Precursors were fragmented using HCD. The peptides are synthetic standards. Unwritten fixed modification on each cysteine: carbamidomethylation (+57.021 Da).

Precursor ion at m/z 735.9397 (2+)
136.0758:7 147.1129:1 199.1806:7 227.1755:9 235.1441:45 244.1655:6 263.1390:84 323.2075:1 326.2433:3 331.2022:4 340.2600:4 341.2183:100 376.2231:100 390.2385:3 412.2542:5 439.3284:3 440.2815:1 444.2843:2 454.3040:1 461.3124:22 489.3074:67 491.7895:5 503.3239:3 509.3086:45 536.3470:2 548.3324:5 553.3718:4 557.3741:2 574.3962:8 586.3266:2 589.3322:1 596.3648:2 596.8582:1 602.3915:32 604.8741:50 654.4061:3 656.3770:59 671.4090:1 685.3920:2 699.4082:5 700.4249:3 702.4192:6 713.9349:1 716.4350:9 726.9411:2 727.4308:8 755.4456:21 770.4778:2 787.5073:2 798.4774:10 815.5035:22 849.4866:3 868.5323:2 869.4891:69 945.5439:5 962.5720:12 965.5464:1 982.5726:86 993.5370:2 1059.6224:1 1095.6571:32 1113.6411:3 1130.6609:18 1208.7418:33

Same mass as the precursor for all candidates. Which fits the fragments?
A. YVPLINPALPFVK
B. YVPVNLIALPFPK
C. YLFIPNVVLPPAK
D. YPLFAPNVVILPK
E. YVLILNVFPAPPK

E, YVLILNVFPAPPK. Ion matches (b and y): 5 for A, 6 for B, 4 for C, 4 for D and 24 for E.

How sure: 0.99
What each peak is: {"147.1129": "y1 +K", "244.1655": "y2 +P", "341.2183": "y3 +P", "412.2542": "y4 +A", "509.3086": "y5 +P", "656.3770": "y6 +F", "755.4456": "y7 +V", "869.4891": "y8 +N", "982.5726": "y9 +L", "491.7895": "y9 2+", "1095.6571": "y10 +I", "548.3324": "y10 2+", "1208.7418": "y11 +L", "604.8741": "y11 2+", "654.4061": "y12 2+ +V", "263.1390": "b2 +YV", "376.2231": "b3 +L", "489.3074": "b4 +I", "602.3915": "b5 +L", "716.4350": "b6 +N", "815.5035": "b7 +V", "962.5720": "b8 +F", "1059.6224": "b9 +P", "1130.6609": "b10 +A", "323.2075": "y3-H2O", "965.5464": "y9-NH3", "596.3648": "y11-NH3 2+", "699.4082": "b6-NH3", "798.4774": "b7-NH3", "945.5439": "b8-NH3", "1113.6411": "b10-NH3", "235.1441": "a2", "461.3124": "a4", "574.3962": "a5", "787.5073": "a7", "726.9411": "p-H2O 2+", "727.4308": "p-NH3 2+", "199.1806": "int LI-CO", "227.1755": "int LI", "326.2433": "int VLI", "340.2600": "int LIL", "439.3284": "int VLIL", "454.3040": "int LILN", "136.0758": "imm(Y)"}